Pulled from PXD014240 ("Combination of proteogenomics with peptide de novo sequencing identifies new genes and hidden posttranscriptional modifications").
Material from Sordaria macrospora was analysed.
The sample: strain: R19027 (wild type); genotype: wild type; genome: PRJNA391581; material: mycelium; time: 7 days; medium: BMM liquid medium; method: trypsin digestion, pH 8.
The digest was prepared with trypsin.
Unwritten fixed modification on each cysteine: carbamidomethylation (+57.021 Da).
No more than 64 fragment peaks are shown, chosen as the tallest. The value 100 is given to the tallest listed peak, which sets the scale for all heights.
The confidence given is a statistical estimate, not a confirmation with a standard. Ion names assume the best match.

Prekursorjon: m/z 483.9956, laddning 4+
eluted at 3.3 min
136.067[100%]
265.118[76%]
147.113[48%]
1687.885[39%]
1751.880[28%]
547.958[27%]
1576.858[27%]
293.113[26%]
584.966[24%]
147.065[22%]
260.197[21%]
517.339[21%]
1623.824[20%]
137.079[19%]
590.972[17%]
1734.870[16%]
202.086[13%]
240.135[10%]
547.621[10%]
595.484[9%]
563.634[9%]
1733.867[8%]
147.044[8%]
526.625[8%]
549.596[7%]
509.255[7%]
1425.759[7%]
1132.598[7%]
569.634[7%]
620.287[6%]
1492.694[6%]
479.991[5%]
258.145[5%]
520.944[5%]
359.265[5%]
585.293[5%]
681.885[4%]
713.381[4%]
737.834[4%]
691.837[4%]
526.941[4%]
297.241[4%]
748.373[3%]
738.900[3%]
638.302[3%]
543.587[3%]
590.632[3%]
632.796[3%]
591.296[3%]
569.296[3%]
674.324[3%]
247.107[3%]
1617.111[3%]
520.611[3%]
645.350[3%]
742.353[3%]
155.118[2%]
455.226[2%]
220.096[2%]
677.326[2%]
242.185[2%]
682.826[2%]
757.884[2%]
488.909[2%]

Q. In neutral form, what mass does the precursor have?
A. 1931.953 Da = 4 × (m/z − 1.00728).

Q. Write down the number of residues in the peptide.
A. The peptide is 16 residues long.

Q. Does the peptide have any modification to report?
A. Yep: oxidation on M9.

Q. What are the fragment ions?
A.
| m/z | ion |
|---|---|
| 147.113 | y1 |
| 240.135 | internal GTV-H2O |
| 242.185 | y2-H2O |
| 258.145 | internal GTV |
| 260.197 | y2 |
| 265.118 | a2 |
| 293.113 | b2 |
| 359.265 | y3 |
| 509.255 | internal TNHR |
| 517.339 | y5 |
| 547.621 | y14(3+) |
| 590.632 | y15(3+) |
| 713.381 | y12(2+) |
| 1132.598 | y10 |
| 1425.759 | y12 |
| 1576.858 | y14-CH4SO |
| 1623.824 | y14-NH3 |
| 1751.880 | y15-H2O |

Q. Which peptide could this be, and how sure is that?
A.
1. YETNHRPEM(+15.99)NKGTVIK | 99%

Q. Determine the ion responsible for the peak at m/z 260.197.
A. The signal at m/z 260.197 corresponds to y2, namely the last 2 residues (IK), charge 1+.

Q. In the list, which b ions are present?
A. b2.

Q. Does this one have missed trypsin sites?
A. 1; cleavage was missed after K11.

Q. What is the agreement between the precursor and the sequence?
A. The error is +0.5 ppm, given a calculated m/z of 483.9954.